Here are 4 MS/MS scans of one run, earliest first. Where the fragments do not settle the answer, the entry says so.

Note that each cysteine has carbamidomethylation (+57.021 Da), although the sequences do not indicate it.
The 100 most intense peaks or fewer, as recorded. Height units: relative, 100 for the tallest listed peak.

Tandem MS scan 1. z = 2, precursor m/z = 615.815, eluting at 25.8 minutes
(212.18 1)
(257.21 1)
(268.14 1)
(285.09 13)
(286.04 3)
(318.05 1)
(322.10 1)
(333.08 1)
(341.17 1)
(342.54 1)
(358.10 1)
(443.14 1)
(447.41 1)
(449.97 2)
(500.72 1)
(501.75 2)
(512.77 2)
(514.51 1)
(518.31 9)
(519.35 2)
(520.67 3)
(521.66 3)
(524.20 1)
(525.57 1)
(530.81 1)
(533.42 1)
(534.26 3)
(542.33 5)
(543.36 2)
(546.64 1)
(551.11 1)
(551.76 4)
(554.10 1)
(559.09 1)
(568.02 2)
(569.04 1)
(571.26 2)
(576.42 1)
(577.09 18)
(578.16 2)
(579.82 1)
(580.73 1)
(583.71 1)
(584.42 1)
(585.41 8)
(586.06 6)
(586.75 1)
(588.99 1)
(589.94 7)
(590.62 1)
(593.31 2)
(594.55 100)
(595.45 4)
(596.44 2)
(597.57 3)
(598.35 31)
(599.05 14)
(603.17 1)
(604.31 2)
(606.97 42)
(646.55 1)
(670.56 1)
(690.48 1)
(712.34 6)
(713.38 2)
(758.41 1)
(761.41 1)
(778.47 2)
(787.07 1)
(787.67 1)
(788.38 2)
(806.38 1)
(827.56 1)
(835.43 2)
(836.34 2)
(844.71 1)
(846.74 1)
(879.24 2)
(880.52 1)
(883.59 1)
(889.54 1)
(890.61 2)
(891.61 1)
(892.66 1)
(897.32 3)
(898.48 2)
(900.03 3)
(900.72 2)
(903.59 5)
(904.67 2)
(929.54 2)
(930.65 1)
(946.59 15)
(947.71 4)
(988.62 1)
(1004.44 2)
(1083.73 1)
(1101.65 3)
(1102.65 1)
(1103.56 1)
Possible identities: no confident match
Observed mass: 1229.615 Da

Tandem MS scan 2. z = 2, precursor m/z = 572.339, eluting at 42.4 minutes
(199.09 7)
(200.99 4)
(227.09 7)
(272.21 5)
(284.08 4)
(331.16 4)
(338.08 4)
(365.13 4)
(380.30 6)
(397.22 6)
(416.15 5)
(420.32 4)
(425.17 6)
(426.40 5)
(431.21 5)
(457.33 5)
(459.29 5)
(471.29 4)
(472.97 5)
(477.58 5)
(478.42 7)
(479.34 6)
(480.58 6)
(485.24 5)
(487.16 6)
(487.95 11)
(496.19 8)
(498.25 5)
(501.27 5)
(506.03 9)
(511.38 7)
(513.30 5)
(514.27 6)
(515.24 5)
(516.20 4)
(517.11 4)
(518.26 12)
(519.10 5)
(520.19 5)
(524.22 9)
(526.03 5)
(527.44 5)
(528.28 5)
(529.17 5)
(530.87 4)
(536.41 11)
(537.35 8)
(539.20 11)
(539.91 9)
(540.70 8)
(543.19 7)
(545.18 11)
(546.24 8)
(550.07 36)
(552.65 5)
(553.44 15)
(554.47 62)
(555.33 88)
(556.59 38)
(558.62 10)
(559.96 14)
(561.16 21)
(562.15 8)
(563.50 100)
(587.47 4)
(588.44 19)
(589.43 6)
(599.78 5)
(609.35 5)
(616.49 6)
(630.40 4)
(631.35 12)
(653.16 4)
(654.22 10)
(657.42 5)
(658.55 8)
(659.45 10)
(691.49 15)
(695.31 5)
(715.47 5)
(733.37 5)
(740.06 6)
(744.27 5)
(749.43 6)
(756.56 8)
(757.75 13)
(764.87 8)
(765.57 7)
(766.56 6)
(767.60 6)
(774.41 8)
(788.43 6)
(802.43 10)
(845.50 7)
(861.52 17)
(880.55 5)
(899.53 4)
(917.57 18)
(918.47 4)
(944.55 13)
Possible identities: {"IIEEAPAPGIK(+6.02)": 0.99}
Formula: C46[13C]6H88N12O16 | Monoisotopic mass: 1142.6643 Da | Bonds covered: 5 of 10 | From protein: Methylcrotonoyl-CoA carboxylase subunit alpha, mitochondrial (MCCC1, Q96RQ3) | Observed mass: 1142.663 Da
Peak annotations: 420.32 y4 | 588.44 y6 | 659.45 y7 | 788.43 y8 | 917.57 y9 | 227.09 b2 | 485.24 b4 | 556.59 b5 | 899.53 y9-H2O | 457.33 a4 | 563.50 prec-H2O^2 | 589.43 y6 13C | 918.47 y9 13C

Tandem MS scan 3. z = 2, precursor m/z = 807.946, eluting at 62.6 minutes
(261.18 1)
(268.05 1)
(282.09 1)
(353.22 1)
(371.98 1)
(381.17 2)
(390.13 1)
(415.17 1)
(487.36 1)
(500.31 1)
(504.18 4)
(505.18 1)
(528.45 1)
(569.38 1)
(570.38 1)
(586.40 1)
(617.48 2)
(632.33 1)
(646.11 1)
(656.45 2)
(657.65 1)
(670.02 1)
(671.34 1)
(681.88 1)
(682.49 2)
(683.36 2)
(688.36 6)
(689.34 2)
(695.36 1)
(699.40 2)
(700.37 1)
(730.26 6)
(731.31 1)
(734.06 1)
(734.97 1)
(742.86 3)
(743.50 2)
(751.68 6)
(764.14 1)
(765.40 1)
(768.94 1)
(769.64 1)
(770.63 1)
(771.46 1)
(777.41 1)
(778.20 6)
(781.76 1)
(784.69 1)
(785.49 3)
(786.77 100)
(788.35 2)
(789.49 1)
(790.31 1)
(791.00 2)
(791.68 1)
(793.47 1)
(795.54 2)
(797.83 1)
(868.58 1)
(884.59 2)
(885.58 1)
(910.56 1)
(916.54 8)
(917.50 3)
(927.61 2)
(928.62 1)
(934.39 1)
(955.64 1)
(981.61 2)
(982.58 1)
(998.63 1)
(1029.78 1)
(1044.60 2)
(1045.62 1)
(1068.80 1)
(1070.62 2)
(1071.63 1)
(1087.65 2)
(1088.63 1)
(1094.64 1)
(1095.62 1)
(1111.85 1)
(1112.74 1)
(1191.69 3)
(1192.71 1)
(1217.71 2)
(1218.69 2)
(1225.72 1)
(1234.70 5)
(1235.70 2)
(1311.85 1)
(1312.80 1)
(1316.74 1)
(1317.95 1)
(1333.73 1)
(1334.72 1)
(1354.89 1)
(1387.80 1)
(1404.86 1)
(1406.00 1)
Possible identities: {"IPAVFK(+43.01)IDALNENK": 0.90}
Formula: C73H119N19O22 | Monoisotopic mass: 1613.8777 Da | Bonds covered: 7 of 13 | From protein: Beta-lactoglobulin (LGB, P02754) | Observed mass: 1613.877 Da
Peak annotations: 504.18 y4 | 617.48 y5 | 688.36 y6 | 916.54 y8 | 1087.65 y9 | 1234.70 y10 | 751.68 y13^2 | 927.61 b8 | 785.49 y7-H2O | 1217.71 y10-NH3 | 682.49 b6-NH3 | 505.18 y4 13C | 689.34 y6 13C | 917.50 y8 13C | 928.62 b8 13C | 1088.63 y9 13C | 1218.69 y10-NH3 13C | 1235.70 y10 13C

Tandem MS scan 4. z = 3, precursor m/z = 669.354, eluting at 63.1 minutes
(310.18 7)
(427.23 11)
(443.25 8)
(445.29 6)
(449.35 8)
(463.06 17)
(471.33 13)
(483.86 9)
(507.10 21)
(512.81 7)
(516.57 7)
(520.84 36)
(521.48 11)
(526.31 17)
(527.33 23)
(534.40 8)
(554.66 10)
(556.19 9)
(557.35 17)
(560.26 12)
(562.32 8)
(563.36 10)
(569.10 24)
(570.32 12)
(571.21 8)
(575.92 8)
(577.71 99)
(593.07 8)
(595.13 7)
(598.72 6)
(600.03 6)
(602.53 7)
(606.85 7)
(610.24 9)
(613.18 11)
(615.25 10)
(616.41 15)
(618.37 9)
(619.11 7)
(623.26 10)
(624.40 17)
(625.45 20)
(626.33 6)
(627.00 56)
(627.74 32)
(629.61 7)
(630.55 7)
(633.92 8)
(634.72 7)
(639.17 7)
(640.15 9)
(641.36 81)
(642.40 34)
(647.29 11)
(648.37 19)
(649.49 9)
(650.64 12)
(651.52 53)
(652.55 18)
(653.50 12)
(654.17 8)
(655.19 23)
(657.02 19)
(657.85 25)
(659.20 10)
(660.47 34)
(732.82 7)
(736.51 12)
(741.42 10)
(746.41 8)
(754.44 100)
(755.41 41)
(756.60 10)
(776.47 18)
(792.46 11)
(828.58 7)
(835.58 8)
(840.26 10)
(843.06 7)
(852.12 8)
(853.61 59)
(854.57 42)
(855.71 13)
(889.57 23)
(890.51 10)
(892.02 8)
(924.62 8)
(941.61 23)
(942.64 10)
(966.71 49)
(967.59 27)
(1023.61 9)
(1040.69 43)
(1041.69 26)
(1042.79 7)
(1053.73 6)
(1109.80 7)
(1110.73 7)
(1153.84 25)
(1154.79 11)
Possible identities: {"IDALNENK(+43.01)VLVLDTDYK": 0.90}
Formula: C88H144N22O31 | Monoisotopic mass: 2005.0368 Da | Bonds covered: 10 of 16 | From protein: Beta-lactoglobulin (LGB, P02754) | Observed mass: 2005.040 Da
Peak annotations: 310.18 y2 | 526.31 y4 | 641.36 y5 | 754.44 y6 | 853.61 y7 | 966.71 y8 | 483.86 y8^2 | 619.11 y10^2 | 889.57 y15^2 | 527.33 b5 | 941.61 b8 | 471.33 b8^2 | 1040.69 b9 | 520.84 b9^2 | 1153.84 b10 | 577.71 b10^2 | 627.00 b11^2 | 624.40 y5-NH3 | 736.51 y6-H2O | 835.58 y7-H2O | 924.62 b8-NH3 | 642.40 y5 13C | 755.41 y6 13C | 942.64 b8 13C | 967.59 y8 13C | 1041.69 b9 13C | 1154.79 b10 13C

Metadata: The sample analysed here came from Homo sapiens. Conditions of this sample: strain: SiHa; material: cell lysate streptavidin pull-down eluate; time: 48 h after transfection; extract: streptavidin affinity purification; silac mix: SBP-IFITM1 pull-down vs SBP-empty vector pull-down. Digested with trypsin. For these measurements the instrument was LTQ Orbitrap Elite and fragmentation was done by CID. The fragment scans are low resolution (about ±0.5 m/z).